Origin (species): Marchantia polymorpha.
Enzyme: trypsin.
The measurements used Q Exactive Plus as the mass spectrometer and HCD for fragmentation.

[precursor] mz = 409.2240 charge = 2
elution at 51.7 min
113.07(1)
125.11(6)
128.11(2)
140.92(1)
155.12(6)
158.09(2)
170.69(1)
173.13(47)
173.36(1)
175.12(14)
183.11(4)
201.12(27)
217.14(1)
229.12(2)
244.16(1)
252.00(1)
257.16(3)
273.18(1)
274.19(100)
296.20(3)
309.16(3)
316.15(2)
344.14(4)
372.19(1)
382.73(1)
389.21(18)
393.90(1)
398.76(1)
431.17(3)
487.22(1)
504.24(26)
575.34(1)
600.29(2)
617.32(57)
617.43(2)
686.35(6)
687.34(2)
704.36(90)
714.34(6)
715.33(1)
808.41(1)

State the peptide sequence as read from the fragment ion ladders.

For the precursor at m/z 409.2240 in charge state 2+, the neutral mass is 816.433 Da.

y ladder, read from the C-terminal end, beginning with water plus a proton (19.018):
y1 175.12: +156.10 = R
y2 274.19: +99.07 = V
y3 389.21: +115.02 = D
y4 504.24: +115.03 = D
y5 617.32: +113.08 = L/I
y6 704.36: +87.04 = S
From the last y ion to the whole peptide (MH+): 113.08 = L/I

Sequence matched: LSLDDVR (theoretical mass 816.434 Da). The masses do not tell L from I, so that choice is not read from the ladders.

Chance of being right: 90%
Not ruled out: LSIDDVR (prob. 10%)
Peaks accounted for (first sequence):
158.09: y1-NH3
173.13: a2
175.12: y1
183.11: b2-H2O
201.12: b2
229.12: internal LD
257.16: y2-NH3
274.19: y2
296.20: b3-H2O
309.16: y5(2+)
316.15: internal SLD
344.14: internal LDD
372.19: y3-NH3
389.21: y3
431.17: internal SLDD
487.22: y4-NH3
504.24: y4
600.29: y5-NH3
617.32: y5
686.35: y6-H2O
704.36: y6